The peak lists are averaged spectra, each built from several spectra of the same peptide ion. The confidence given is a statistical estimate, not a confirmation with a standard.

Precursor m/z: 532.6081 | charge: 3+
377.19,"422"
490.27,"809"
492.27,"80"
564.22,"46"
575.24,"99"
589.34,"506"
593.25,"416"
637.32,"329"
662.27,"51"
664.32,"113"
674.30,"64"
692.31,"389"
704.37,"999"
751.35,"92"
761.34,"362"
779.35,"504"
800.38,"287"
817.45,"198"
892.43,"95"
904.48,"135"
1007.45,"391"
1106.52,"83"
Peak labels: 377.19 (y3), 490.27 (y4), 575.24 (b5-H2O), 589.34 (y5), 593.25 (b5), 664.32 (a6), 674.30 (b6-H2O), 692.31 (b6), 704.37 (y6), 751.35 (a7), 761.34 (b7-H2O), 779.35 (b7), 817.45 (y7), 892.43 (b8), 904.48 (y8), 1007.45 (b9), 1106.52 (b10)
Potential peptides:
  KFDSDVSLDVIAMR, firm, 99%
Theoretical neutral mass: 1594.8025 Da
Matched intensity: 88%
Bond coverage: 7 of 13

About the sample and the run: Species of origin: Zea mays. These are CID spectra.